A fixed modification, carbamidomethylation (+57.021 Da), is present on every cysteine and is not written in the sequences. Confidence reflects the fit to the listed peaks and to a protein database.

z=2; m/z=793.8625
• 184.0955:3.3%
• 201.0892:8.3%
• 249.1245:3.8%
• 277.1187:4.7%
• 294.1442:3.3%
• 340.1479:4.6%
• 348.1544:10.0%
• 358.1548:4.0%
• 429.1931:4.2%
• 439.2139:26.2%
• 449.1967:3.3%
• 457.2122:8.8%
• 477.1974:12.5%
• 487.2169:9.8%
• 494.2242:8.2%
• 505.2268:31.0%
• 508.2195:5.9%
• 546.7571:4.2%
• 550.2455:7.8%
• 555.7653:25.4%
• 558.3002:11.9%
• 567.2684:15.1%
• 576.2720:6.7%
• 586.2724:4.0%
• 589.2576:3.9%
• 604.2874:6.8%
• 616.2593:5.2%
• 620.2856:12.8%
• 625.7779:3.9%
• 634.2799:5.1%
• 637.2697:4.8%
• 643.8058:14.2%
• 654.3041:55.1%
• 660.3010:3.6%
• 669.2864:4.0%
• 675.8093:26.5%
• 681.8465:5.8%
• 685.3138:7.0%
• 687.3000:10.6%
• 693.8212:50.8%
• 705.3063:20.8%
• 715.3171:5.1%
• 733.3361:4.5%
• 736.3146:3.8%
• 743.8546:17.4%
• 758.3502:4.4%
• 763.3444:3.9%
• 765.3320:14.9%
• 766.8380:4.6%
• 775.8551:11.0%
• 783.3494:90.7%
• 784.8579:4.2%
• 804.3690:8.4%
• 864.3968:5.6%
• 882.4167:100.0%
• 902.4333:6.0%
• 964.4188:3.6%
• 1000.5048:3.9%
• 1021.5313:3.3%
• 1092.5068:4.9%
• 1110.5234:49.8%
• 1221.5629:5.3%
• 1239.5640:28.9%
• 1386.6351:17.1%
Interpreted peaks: 201.0892 b2, 249.1245 EF-CO internal, 277.1187 EF internal, 348.1544 b3, 439.2139 y3, 477.1974 b4, 487.2169 FEK[Succinyl]-H2O internal, 505.2268 FEK[Succinyl] internal, 546.7571 y8-H2O^2, 550.2455 y4-NH3, 555.7653 y8^2, 567.2684 y4, 586.2724 EK[Succinyl]VE internal, 620.2856 y9^2, 637.2697 y5-NH3, 654.3041 y5, 685.3138 y10-NH3^2, 687.3000 b5-H2O, 693.8212 y10^2, 705.3063 b5, 758.3502 y11^2, 765.3320 y6-H2O, 783.3494 y6, 784.8579 prec-H2O^2, 804.3690 b6, 864.3968 y7-H2O, 882.4167 y7, 1092.5068 y8-H2O, 1110.5234 y8, 1221.5629 y9-H2O, 1239.5640 y9, 1386.6351 y10
Rank 1: AEFEK[Succinyl]VESQYEK
How sure: 0.90
Modified residues: succinylation on K5
Formula: C70H103N15O27
Theoretical neutral mass: 1585.7148 Da
Precursor error: -2.7 ppm
Explained intensity: 76%
Cleavages seen: 9 of 11
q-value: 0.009
Stretches of unproven order: Y10-K12

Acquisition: Proteolysis: trypsin.